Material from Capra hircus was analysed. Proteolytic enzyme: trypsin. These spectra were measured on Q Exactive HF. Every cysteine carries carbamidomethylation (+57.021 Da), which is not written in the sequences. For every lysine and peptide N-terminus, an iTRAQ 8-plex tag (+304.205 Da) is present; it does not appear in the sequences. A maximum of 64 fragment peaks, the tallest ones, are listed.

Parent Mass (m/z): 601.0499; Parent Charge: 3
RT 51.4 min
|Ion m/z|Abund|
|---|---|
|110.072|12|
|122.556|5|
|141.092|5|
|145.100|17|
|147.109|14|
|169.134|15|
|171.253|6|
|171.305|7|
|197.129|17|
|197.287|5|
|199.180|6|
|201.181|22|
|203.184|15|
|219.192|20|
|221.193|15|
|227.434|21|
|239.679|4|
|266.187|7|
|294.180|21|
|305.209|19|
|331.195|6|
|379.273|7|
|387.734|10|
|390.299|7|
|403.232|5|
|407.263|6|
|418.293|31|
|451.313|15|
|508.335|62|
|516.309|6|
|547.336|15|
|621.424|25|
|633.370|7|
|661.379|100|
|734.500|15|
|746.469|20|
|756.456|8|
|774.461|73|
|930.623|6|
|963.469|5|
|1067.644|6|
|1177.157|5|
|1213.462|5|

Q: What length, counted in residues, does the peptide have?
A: 11 amino acid residues.

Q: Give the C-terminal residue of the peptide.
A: Lysine [K].

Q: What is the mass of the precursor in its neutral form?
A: 1800.128 Da, obtained as 3 × (m/z − 1.00728).

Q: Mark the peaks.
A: 451.31 y1, 508.34 y2, 621.42 y3, 734.50 y4, 930.62 y6, 418.29 b1, 547.34 b2, 661.38 b3, 774.46 b4, 1067.64 b7, 756.46 b4-H2O, 390.30 a1, 746.47 a4, 169.13 internal PV-CO, 197.13 internal PV, 294.18 internal PPV, 407.26 internal LPPV, 305.21 intact tag

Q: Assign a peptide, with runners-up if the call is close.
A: IENLPPVIIGK
Chance of being right: 0.99
Other possibilities: nothing close

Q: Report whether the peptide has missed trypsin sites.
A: None present.

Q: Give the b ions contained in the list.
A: b1, b2, b3, b4 and b7.

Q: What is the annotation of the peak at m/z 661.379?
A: m/z 661.379 represents b3, namely the first 3 residues (IEN), charge 1+.